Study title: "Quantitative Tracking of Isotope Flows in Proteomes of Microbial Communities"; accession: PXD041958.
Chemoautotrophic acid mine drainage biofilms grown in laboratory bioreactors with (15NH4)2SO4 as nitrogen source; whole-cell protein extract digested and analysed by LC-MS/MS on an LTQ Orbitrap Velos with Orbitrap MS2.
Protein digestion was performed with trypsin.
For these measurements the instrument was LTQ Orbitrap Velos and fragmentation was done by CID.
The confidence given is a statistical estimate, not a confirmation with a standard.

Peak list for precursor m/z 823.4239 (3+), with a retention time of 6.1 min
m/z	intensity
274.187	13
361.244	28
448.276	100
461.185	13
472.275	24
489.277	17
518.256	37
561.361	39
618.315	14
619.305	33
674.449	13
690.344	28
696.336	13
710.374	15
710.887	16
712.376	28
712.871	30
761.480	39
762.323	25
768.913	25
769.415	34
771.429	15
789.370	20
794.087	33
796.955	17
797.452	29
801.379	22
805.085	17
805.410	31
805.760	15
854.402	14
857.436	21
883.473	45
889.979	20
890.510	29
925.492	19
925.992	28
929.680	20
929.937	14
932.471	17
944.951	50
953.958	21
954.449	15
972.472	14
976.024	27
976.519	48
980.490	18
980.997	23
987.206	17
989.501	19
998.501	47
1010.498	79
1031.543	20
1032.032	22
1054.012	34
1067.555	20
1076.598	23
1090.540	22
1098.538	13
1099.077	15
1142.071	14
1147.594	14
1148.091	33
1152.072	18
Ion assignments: y2 +VR 274.187, y4 +ED 518.256, y5 +T 619.305, y6 +A 690.344, y8 +LE 932.471, y7-H2O 801.379
Peptide call: ALVLNLEENEVGAALLEATEDVR (prob. 60%)
Precursor neutral mass: 2467.250 Da